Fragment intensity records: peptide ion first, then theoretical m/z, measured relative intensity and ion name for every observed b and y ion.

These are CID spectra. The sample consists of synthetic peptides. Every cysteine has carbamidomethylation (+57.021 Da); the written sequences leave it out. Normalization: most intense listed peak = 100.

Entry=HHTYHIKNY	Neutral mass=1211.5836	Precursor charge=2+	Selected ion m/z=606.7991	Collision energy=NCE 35
269.155 <3> y4^2
270.122 <8> b4^2
275.125 <32> b2
296.124 <7> y2
338.651 <5> b5^2
376.173 <4> b3
395.193 <9> b6^2
419.216 <8> y6^2
424.219 <54> y3
459.241 <55> b7^2
469.740 <7> y7^2
516.262 <15> b8^2
537.303 <16> y4
538.270 <100> y8^2
539.236 <7> b4
674.362 <3> y5
676.295 <27> b5
789.379 <68> b6
837.425 <9> y6
917.474 <30> b7
938.473 <38> y7
1075.532 <3> y8

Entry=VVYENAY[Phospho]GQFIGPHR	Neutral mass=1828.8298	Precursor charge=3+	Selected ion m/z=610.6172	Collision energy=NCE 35
199.144 <3> b2
409.231 <2> y3
466.252 <7> y4
577.761 <5> y9^2
579.336 <2> y5
670.301 <6> y11^2
726.405 <4> y6
734.822 <4> y12^2
816.354 <100> y13^2
865.888 <2> y14^2

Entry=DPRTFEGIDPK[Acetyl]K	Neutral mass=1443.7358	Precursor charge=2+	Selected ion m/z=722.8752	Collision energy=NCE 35
414.271 <6> y3
665.362 <100> y11^2
916.452 <7> b8
1031.479 <3> b9

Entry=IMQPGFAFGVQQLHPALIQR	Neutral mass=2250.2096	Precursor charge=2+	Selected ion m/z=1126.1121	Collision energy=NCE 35
373.190 <2> b3
416.262 <3> y3
529.346 <4> y4
600.383 <3> y5
674.333 <3> b6
680.396 <3> y12^2
697.436 <89> y6
745.370 <4> b7
753.931 <3> y13^2
789.449 <3> y14^2
834.494 <40> y7
862.983 <4> y15^2
891.494 <4> y16^2
892.439 <5> b8
918.485 <2> b17^2
940.021 <100> y17^2
947.578 <13> y8
949.460 <2> b9
1004.050 <9> y18^2
1039.056 <1> b19^2
1048.528 <8> b10
1069.570 <6> y19^2
1075.637 <14> y9
1176.587 <3> b11
1203.696 <24> y10
1302.764 <5> y11
1304.646 <5> b12
1359.786 <28> y12
1417.730 <14> b13
1506.854 <22> y13
1554.789 <66> b14
1577.891 <18> y14
1651.841 <2> b15
1722.878 <5> b16
1724.959 <3> y15
1781.981 <3> y16
1835.963 <7> b17
1879.034 <14> y17
1949.047 <7> b18

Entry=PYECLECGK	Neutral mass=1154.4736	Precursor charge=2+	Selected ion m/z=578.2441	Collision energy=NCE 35
204.134 <4> y2
261.123 <26> b2
303.649 <1> y5^2
364.165 <21> y3
383.665 <2> y6^2
390.166 <20> b3
448.186 <3> y7^2
493.208 <24> y4
529.718 <12> y8^2
550.197 <27> b4
606.292 <14> y5
663.281 <8> b5
766.322 <44> y6
792.323 <16> b6
895.365 <100> y7
952.354 <6> b7
1009.375 <7> b8
1058.428 <24> y8

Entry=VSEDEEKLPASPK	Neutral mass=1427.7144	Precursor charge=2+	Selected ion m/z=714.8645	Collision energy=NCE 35
244.166 <15> y2
316.150 <1> b3
331.198 <10> y3
370.737 <2> y7^2
402.235 <2> y4
431.177 <7> b4
499.287 <100> y5
499.779 <19> y9^2
557.293 <32> y10^2
560.220 <5> b5
612.372 <54> y6
621.814 <36> y11^2
665.330 <57> y12^2
689.262 <12> b6
740.466 <30> y7
817.357 <15> b7
869.509 <28> y8
930.441 <72> b8
998.552 <19> y9
1027.494 <2> b9
1098.531 <12> b10
1113.579 <13> y10
1185.563 <30> b11
1242.621 <5> y11
1329.653 <1> y12

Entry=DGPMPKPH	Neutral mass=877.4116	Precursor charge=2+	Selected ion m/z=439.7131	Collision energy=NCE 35
156.077 <3> y1
253.130 <6> y2
270.108 <9> b3
353.689 <28> y6^2
381.224 <2> y3
382.200 <100> y7^2
401.149 <6> b4
478.277 <39> y4
609.318 <4> y5
626.297 <2> b6
706.370 <2> y6
723.349 <3> b7

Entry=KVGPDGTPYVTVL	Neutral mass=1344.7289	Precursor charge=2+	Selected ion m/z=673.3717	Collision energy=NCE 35
231.170 <4> y2
332.218 <6> y3
497.272 <2> b5
554.293 <2> b6
558.290 <26> b11^2
594.350 <15> y5
607.824 <100> b12^2
655.341 <34> b7
691.403 <9> y6
915.457 <6> b9
1014.525 <28> b10
1115.573 <19> b11

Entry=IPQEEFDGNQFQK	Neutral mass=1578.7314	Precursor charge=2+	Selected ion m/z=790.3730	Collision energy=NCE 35
339.203 <1> b3
422.240 <4> y3
468.245 <4> b4
550.298 <2> y4
597.288 <6> b5
664.341 <2> y5
685.305 <4> y11^2
721.363 <29> y6
733.831 <100> y12^2
744.356 <4> b6
836.390 <15> y7
859.383 <19> b7
916.405 <1> b8
983.458 <18> y8
1030.448 <2> b9
1112.501 <14> y9
1158.506 <6> b10
1241.543 <15> y10
1305.575 <3> b11
1369.602 <7> y11
1433.633 <3> b12

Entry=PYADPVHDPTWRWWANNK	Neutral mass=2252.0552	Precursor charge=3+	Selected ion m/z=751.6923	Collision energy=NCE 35
261.156 <5> y2
332.160 <4> b3
375.199 <2> y3
446.236 <4> y4
447.187 <19> b4
448.201 <5> b8^2
544.240 <1> b5
547.251 <2> b10^2
580.791 <2> y8^2
631.315 <3> y9^2
632.315 <2> y5
640.291 <1> b11^2
643.309 <4> b6
679.841 <100> y10^2
718.341 <5> b12^2
737.355 <14> y11^2
780.367 <4> b7
805.884 <2> y12^2
811.381 <1> b13^2
818.394 <3> y6
855.418 <5> y13^2
895.394 <48> b8
903.945 <90> y14^2
939.939 <4> b15^2
961.458 <18> y15^2
974.495 <4> y7
992.447 <1> b9
996.961 <41> b16^2
1053.982 <7> b17^2
1078.508 <8> y17^2
1358.675 <5> y10

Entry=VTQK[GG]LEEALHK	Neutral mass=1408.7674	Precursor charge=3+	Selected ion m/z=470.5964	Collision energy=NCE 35
147.113 <5> y1
199.132 <9> y3^2
201.123 <23> b2
234.650 <10> y4^2
284.172 <10> y2
286.164 <2> b4^2
299.171 <5> y5^2
329.182 <13> b3
342.706 <7> b5^2
363.693 <10> y6^2
397.256 <11> y3
407.227 <12> b6^2
420.235 <14> y7^2
507.267 <8> b8^2
541.304 <32> y8^2
571.320 <9> b4
597.336 <86> y5
605.333 <94> y9^2
632.338 <30> b10^2
655.857 <100> y10^2
684.404 <7> b5
726.378 <21> y6
813.446 <5> b6
839.462 <5> y7
1013.526 <1> b8

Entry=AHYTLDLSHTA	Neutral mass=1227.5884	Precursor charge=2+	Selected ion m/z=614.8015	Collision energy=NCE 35
191.103 <1> y2
209.103 <47> b2
328.162 <8> y3
372.167 <42> b3
415.194 <11> y4
429.222 <3> y8^2
451.224 <1> b8^2
473.214 <14> b4
510.753 <26> y9^2
519.754 <27> b9^2
528.278 <26> y5
570.278 <78> b10^2
579.283 <42> y10^2
586.298 <27> b5
643.305 <19> y6
701.325 <26> b6
756.389 <19> y7
814.409 <18> b7
857.436 <51> y8
901.441 <15> b8
1020.500 <100> y9
1038.500 <4> b9